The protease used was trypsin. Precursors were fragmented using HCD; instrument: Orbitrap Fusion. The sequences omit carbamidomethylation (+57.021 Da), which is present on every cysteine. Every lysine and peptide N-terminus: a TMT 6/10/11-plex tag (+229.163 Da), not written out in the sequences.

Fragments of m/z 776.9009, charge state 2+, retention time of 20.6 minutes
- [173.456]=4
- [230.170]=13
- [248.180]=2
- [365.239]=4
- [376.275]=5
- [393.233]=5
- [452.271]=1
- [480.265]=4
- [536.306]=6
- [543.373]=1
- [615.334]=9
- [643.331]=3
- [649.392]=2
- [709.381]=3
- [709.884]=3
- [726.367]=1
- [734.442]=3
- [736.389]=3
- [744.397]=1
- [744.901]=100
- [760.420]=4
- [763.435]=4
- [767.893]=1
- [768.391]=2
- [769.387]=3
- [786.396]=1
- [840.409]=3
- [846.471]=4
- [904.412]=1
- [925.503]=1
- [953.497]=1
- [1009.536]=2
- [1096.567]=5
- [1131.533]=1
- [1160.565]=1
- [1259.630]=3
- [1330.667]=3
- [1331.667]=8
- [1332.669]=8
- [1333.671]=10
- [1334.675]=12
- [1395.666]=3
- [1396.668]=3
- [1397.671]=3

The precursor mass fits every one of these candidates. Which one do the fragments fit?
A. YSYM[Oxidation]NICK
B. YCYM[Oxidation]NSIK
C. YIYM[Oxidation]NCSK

Choice A (YSYM[Oxidation]NICK). Matching b and y ions: 9 for A, 3 for B and 3 for C.

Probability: 99%
Labelled peaks: y1 at 376.275; y2 at 536.306; y3 at 649.392; y4 at 763.435; y7 at 1160.565; b1 at 393.233; b2 at 480.265; b3 at 643.331; b5 at 904.412; y5-CH4SO at 846.471; y6-CH4SO at 1009.536; y7-CH4SO at 1096.567; b4-CH4SO at 726.367; b5-CH4SO at 840.409; b6-CH4SO at 953.497; a1 at 365.239; a2 at 452.271; a3 at 615.334; precursor-CH4SO++ at 744.901; precursor-H2O++ at 767.893; precursor-NH3++ at 768.391; tag ion at 230.170